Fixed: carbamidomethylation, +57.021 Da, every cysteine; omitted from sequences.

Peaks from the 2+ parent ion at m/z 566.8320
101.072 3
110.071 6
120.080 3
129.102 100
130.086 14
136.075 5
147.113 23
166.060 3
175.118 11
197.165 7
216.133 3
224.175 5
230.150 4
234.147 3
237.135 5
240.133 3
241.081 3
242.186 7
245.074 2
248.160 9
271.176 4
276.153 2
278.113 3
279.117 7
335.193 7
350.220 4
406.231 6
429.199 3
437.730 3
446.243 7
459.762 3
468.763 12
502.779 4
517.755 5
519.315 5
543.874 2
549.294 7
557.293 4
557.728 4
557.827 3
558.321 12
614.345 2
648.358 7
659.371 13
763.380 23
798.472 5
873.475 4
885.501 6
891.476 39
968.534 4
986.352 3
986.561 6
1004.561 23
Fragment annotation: y1 147.11; y2 248.16; y3 335.19; y4 406.23; y5 519.32; y6 648.36; y7 763.38; y8 891.48; y8(2+) 446.24; y9 1004.56; y9(2+) 502.78; b2 242.19; b5 614.35; b7 798.47; b8 885.50; b9 986.56; y1-H2O 129.10; y1-NH3 130.09; y2-H2O 230.15; y8-H2O 873.48; y8-NH3(2+) 437.73; b2-H2O 224.18; b9-H2O 968.53; precursor-H2O(2+) 557.83; precursor-NH3(2+) 558.32; int. DE 245.07; int. DELA 429.20
Peptide: KLKDELASTK (confidence 99%)
Mods: none
Elemental formula: C49H89N13O17
Theoretical neutral mass: 1131.6499 Da
Precursor error: -0.4 ppm
Intensity explained: 72%
Bonds covered: 9 of 9
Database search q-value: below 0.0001
From protein: B-cell receptor-associated protein 31 (Bcap31, Q61335)
Measured neutral mass: 1131.649 Da
Stretches of unproven order: none

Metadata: In terms of species, the sample is from Mus musculus. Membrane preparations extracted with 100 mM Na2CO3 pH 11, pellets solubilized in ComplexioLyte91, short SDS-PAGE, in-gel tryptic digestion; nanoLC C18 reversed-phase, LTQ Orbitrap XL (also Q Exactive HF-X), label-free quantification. Sample conditions: genotype: wild type; material: heart; extract: integral membrane fraction (carbonate-extracted); time: adult. Digestion enzyme: trypsin.